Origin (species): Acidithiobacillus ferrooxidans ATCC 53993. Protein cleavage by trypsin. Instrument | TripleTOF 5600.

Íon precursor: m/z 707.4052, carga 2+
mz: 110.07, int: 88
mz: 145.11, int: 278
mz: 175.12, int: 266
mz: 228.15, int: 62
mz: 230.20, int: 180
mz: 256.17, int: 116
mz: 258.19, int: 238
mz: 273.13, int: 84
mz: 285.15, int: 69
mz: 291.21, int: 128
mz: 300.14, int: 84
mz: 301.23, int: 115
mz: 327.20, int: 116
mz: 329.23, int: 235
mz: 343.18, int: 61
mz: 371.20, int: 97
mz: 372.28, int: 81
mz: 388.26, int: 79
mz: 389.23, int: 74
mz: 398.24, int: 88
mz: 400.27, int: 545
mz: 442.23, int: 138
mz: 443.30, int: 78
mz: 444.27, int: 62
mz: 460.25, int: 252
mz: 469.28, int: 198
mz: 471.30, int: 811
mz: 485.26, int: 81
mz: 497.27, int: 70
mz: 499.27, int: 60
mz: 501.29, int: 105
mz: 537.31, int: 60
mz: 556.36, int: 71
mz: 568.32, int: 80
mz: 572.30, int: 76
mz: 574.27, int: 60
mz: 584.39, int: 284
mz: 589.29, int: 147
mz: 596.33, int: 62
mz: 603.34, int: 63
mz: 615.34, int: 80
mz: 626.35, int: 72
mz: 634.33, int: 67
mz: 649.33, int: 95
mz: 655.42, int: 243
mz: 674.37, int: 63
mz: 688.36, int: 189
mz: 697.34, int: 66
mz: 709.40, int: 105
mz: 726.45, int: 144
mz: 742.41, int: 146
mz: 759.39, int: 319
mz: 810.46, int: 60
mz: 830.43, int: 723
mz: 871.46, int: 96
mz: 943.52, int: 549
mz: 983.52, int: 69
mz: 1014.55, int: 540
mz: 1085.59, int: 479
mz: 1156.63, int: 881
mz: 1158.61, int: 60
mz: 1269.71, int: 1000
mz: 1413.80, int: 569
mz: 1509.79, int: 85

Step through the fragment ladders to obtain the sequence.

Precursor neutral mass is 1412.796 Da (m/z 707.4052, charge state 2+).

The y-ion series, read from the C-terminus, with a start of 19.018 (water plus a proton):
y1 175.12: +156.10 = R
y(n) 460.25: +285.13 = perhaps E + R, or V + W (order unknown)
y(n) 589.29: +129.04 = E
y(n) 688.36: +99.07 = V
y(n) 759.39: +71.03 = A
y(n) 830.43: +71.04 = A
y(n) 943.52: +113.09 = L/I
y(n) 1014.55: +71.03 = A
y(n) 1085.59: +71.04 = A
y(n) 1156.63: +71.04 = A
MH+ minus the last y ion: 257.17 = L/I with the terminal +144.10

Start at 1.007 (a proton) and follow the b series from the N-terminus:
b1 258.19: +257.18 = L/I with the terminal +144.10
b2 329.23: +71.04 = A
b3 400.27: +71.04 = A
b4 471.30: +71.03 = A
b5 584.39: +113.09 = L/I
b6 655.42: +71.03 = A
b7 726.45: +71.03 = A

That gives [+144.1021]-LAAALAAVE<gap 285.13>R; these steps do not settle the rest. Any L could be I.

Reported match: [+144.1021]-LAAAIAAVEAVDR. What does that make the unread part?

AVD accounts for the 285.13 gap (calc. 285.132).
The peptide's calculated mass is 1412.811 Da.

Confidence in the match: almost certain, 99%
Ions assigned: {"145.11": "intact tag", "175.12": "y1", "230.20": "a1", "256.17": "int. AAI", "258.19": "b1", "301.23": "a2", "327.20": "int. AAAI", "329.23": "b2", "371.20": "y3-H2O", "372.28": "a3", "400.27": "b3", "442.23": "y4-H2O", "460.25": "y4", "471.30": "b4", "499.27": "y10-NH3(2+)", "584.39": "b5", "589.29": "y5", "655.42": "b6", "688.36": "y6", "726.45": "b7", "759.39": "y7", "830.43": "y8", "943.52": "y9", "1014.55": "y10", "1085.59": "y11", "1156.63": "y12", "1413.80": "p"}